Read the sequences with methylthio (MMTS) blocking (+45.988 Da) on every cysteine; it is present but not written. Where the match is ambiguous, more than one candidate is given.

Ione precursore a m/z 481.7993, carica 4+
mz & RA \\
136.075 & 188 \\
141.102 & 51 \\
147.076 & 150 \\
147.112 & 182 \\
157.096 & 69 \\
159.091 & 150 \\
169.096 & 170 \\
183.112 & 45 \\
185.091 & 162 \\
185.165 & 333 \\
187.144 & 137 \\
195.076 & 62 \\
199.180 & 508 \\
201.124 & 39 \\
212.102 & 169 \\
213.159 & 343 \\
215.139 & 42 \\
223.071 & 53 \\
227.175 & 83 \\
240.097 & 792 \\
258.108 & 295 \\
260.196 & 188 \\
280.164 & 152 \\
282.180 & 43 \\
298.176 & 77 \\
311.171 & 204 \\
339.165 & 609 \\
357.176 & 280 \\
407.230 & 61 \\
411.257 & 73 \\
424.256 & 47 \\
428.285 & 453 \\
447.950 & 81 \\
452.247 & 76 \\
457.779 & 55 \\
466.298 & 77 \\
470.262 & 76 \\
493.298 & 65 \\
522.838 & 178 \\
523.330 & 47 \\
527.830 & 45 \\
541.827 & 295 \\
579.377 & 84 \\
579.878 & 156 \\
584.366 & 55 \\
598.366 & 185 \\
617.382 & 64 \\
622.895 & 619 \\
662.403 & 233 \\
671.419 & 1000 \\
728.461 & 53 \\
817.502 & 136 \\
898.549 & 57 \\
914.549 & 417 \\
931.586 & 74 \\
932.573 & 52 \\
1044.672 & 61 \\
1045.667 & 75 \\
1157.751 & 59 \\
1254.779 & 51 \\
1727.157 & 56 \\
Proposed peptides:
  EQVIIPSILLRPHPALK (prob. 0.99)
Mods: none; Mass error: +0.6 ppm; Backbone bonds with an ion: 12 of 16; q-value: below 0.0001
Peak annotations: 147.112 y1+ +K; 260.196 y2+ +L; 428.285 y4+ +PA; 662.403 y6+ +PH; 931.586 y8+ +LR; 466.298 y8++; 1044.672 y9+ +L; 522.838 y9++; 1157.751 y10+ +I; 579.377 y10++; 622.895 y11++ +S; 671.419 y12++ +P; 447.950 y12+++; 523.330 y14+++ +II; 258.108 b2+ +EQ; 357.176 b3+ +V; 470.262 b4+ +I; 411.257 y4-NH3+; 914.549 y8-NH3+; 457.779 y8-NH3++; 240.097 b2-H2O+; 339.165 b3-H2O+; 452.247 b4-H2O+; 141.102 internal-PA-CO; 157.096 internal-PS-CO; 169.096 internal-PA; 183.112 internal-SI-H2O; 185.091 internal-PS; 185.165 internal-VI-CO; 199.180 internal-II-CO; 201.124 internal-SI; 213.159 internal-VI; 227.175 internal-II; 280.164 internal-IPS-H2O; 282.180 internal-PAL; 298.176 internal-IPS; 1045.667 y9+ M+1

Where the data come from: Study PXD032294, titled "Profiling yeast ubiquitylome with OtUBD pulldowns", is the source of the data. In terms of species, the sample is from Saccharomyces cerevisiae. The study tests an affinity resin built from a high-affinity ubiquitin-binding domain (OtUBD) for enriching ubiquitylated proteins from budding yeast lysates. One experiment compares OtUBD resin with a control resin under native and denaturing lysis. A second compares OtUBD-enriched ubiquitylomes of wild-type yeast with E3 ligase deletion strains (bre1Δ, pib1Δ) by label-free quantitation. Recorded for this sample: material: whole cell lysate, affinity pulldown eluate; medium: YPD; time: mid-exponential phase. The digestion used trypsin. Note that the instrument was Q Exactive.